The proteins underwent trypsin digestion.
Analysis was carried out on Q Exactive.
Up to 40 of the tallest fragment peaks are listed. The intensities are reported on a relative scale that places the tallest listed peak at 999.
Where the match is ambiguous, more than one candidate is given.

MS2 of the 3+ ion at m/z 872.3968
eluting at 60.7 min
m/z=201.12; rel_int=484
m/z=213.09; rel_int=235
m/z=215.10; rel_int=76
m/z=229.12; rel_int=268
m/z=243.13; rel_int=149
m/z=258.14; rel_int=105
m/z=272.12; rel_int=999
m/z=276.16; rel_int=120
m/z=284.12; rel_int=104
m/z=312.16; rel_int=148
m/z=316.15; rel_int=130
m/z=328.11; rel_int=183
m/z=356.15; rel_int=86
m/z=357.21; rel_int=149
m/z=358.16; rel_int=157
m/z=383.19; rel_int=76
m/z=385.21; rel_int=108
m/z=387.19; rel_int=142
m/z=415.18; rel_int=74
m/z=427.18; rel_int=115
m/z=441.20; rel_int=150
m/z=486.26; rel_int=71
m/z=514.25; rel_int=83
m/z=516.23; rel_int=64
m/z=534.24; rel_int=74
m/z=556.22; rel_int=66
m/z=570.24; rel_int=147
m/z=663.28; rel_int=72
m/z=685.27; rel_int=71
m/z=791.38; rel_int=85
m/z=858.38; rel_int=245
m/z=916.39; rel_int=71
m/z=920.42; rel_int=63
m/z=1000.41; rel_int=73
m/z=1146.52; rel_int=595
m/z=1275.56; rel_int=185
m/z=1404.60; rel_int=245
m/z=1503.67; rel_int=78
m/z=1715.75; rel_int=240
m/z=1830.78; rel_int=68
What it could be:
1. GVDLEATVDPDVEEPEEKEEEEK, 99%
Elemental formula: C109H171N25O49
Error: +1.1 ppm
Explained intensity: 92%
Backbone bonds with an ion: 14 of 22
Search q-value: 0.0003
Neutral mass: 2614.169 Da
Peptide ends: one end was not made by the enzyme
Residues the ladder does not order: G1-D3, A6-V8, P10-D11, P15-E16, E22-K23
What each peak is: 272.12 (b3), 1146.52 (y9), 201.12 (internal TV), 229.12 (internal DL), 858.38 (y14^2), 1404.60 (y11), 1715.75 (y14), 213.09 (internal DP), 1275.56 (y10), 328.11 (internal DPD), 358.16 (internal DLE), 441.20 (internal PDVE), 243.13 (internal LE), 357.21 (a4), 312.16 (internal VDP), 570.24 (internal PDVEE), 387.19 (y3-18), 316.15 (internal TVD), 276.16 (y2), 427.18 (internal VDPD), 385.21 (b4), 258.14 (y2-18), 356.15 (internal EEP), 791.38 (y6), 514.25 (b5), 1503.67 (y12), 215.10 (internal VD), 534.24 (y4), 663.28 (y5), 486.26 (a5), 1830.78 (y15), 516.23 (y4-18), 920.42 (y7)